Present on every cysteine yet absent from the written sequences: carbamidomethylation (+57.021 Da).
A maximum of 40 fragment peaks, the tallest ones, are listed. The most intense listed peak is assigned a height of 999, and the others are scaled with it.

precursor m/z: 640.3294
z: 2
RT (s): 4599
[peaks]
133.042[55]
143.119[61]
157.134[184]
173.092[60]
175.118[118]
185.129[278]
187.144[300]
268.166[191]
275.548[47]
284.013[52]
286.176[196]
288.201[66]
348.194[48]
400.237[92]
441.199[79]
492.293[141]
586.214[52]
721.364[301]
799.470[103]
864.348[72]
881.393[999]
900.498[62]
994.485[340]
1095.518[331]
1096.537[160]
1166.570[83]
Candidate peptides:
* LATICNDGFLR | firm
Elemental formula: C55H90N16O17S
Theoretical neutral mass: 1278.6391 Da
Precursor mass error: +4.1 ppm
Intensity explained: 77%
Bonds covered: 8 of 10
Precursor neutral mass: 1278.644 Da
Fragment matches: immonium C(cam) = 133.042, a2+ = 157.134, int(AT) = 173.092, y1+ = 175.118, b2+ = 185.129, b3-H2O+ = 268.166, b3+ = 286.176, y2+ = 288.201, y7++ = 441.199, y4+ = 492.293, y6+ = 721.364, y7+ = 881.393, y8+ = 994.485, y9+ = 1095.518, y10+ = 1166.570

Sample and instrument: Species in the dataset: Ramazzottius varieornatus and Hypsibius exemplaris. Recorded for this sample: material: storage cells; treatment: starved 48 h. The proteins underwent trypsin digestion. Acquisition: HCD on Orbitrap Exploris 480.